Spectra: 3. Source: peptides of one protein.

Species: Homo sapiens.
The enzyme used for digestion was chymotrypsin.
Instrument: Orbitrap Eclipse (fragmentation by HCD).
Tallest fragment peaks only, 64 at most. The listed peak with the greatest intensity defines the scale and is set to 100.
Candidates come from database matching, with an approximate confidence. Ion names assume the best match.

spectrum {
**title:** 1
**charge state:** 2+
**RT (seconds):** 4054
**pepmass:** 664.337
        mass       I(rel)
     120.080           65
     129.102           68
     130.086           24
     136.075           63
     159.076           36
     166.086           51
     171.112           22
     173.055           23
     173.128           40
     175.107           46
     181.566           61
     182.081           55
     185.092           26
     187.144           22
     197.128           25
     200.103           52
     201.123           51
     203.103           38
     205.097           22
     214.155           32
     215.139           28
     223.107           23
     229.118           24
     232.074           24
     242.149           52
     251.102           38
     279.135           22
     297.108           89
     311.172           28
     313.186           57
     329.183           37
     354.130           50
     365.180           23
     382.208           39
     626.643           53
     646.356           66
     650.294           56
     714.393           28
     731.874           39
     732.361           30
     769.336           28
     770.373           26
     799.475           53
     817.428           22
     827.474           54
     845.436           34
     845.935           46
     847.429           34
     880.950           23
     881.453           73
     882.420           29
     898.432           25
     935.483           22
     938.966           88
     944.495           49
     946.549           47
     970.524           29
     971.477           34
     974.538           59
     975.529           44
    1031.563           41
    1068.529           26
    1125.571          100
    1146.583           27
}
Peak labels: 182.081 -> y1, 297.108 -> y2, 354.130 -> y3, 898.432 -> y7, 1125.571 -> y10, 203.103 -> b2, 714.393 -> b7, 827.474 -> b8, 974.538 -> b9, 1031.563 -> b10, 1146.583 -> b11, 185.092 -> b2-H2O, 175.107 -> a2, 799.475 -> a8, 946.549 -> a9, 329.183 -> int. TGAV, 120.080 -> immonium F, 136.075 -> immonium Y
Ranked matches: {"TTGAVRQIFGDY": "99%"}

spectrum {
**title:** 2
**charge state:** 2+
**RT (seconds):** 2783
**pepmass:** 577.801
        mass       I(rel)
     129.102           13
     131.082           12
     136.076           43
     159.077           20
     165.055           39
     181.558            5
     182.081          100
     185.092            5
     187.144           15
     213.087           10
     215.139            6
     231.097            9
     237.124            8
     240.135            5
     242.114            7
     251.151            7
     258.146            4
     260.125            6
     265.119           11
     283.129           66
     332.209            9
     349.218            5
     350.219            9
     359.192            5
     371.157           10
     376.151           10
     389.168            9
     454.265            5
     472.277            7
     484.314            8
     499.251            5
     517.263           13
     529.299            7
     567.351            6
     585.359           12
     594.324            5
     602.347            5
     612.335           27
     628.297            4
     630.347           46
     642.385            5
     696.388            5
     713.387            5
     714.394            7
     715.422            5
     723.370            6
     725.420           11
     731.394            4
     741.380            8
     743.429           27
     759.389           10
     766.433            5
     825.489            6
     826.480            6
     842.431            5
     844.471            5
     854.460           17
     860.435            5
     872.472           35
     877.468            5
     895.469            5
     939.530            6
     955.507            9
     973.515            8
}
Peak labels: 182.081 -> y1, 283.129 -> y2, 766.433 -> y6, 895.469 -> y7, 159.077 -> b2, 260.125 -> b3, 389.168 -> b4, 517.263 -> b5, 630.347 -> b6, 743.429 -> b7, 872.472 -> b8, 973.515 -> b9, 265.119 -> y2-H2O, 877.468 -> y7-H2O, 242.114 -> b3-H2O, 371.157 -> b4-H2O, 499.251 -> b5-H2O, 612.335 -> b6-H2O, 725.420 -> b7-H2O, 854.460 -> b8-H2O, 955.507 -> b9-H2O, 131.082 -> a2, 602.347 -> a6, 213.087 -> int. TE-H2O, 231.097 -> int. TE, 240.135 -> int. EK-H2O, 258.146 -> int. EK, 359.192 -> int. TEK, 472.277 -> int. TEKL, 484.314 -> int. EKLI, 136.076 -> immonium Y
Ranked matches: {"TGTEKLIETY": "99%"}

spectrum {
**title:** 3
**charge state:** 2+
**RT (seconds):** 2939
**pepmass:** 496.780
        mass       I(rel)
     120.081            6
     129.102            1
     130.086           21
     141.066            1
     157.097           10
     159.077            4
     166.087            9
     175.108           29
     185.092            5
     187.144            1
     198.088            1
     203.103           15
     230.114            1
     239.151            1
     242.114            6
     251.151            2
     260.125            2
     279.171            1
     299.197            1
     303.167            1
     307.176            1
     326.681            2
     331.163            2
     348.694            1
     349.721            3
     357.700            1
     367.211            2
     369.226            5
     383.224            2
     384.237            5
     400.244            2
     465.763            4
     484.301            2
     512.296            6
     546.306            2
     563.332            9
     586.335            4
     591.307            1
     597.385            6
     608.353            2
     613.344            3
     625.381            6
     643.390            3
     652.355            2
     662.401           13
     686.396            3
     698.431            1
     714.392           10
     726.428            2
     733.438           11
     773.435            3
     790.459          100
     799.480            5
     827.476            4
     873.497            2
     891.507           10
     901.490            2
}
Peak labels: 166.087 -> y1, 279.171 -> y2, 563.332 -> y4, 662.401 -> y5, 733.438 -> y6, 790.459 -> y7, 891.507 -> y8, 203.103 -> b2, 260.125 -> b3, 331.163 -> b4, 586.335 -> b6, 714.392 -> b7, 357.700 -> b7 2+, 827.476 -> b8, 546.306 -> y4-NH3, 773.435 -> y7-NH3, 873.497 -> y8-H2O, 185.092 -> b2-H2O, 242.114 -> b3-H2O, 348.694 -> b7-H2O 2+, 175.108 -> a2, 303.167 -> a4, 686.396 -> a7, 799.480 -> a8, 141.066 -> int. TG-H2O, 159.077 -> int. TG, 230.114 -> int. TGA, 384.237 -> int. VRQ, 120.081 -> immonium F
Ranked matches: {"TTGAVRQIF": "99%"}

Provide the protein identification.
Myelin proteolipid protein (PLP1, P60201).

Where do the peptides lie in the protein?
TGTEKLIETY (41-50), TTGAVRQIF (93-101), TTGAVRQIFGDY (93-104).

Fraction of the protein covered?
Residue count: 22 covered of 277 total (8%).